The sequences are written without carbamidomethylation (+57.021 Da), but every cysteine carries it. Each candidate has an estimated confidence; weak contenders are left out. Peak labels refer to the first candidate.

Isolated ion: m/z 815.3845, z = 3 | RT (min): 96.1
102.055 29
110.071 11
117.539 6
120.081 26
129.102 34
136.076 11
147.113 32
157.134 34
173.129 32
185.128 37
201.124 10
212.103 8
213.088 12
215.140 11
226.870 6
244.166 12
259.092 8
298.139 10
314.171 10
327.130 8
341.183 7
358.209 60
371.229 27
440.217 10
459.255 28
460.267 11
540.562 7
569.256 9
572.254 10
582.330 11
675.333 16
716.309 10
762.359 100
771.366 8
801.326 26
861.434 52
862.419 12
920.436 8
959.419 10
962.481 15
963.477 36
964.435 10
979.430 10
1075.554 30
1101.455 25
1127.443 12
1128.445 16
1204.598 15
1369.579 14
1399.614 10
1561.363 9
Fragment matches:
y1 +K	147.113
y3 +PN	358.209
y4 +T	459.255
y6 +TD	675.333
y7 +S	762.359
y8 +V	861.434
y9 +T	962.481
y10 +L	1075.554
y11 +E	1204.598
b2 +AI	185.128
b3 +E	314.171
b5 +EE	572.254
b8 +GGD	801.326
b11 +PDN	1127.443
b13 +IE	1369.579
y1-H2O	129.102
y3-NH3	341.183
a2	157.134
int. TV-CO	173.129
int. TV	201.124
int. PN	212.103
int. DP	213.088
int. LT	215.140
int. EE	259.092
int. PDN	327.130
int. PDNI	440.217
int. PDNIE	569.256
immonium E	102.055
b11 isotope	1128.445
Matches:
1. AIEEEGGDPDNIELTVSTDTPNK, probability 0.99
PTMs: none | Theoretical neutral mass: 2443.1238 Da | Precursor mass error: +3.2 ppm | Matched intensity: 70% | Protein match: SAFB-like transcription modulator (SLTM, Q9NWH9) | Species: Homo sapiens

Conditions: Source species: Homo sapiens. Conditions of this sample: method: Q Exactive, LC-MS/MS. Ions fragmented via HCD.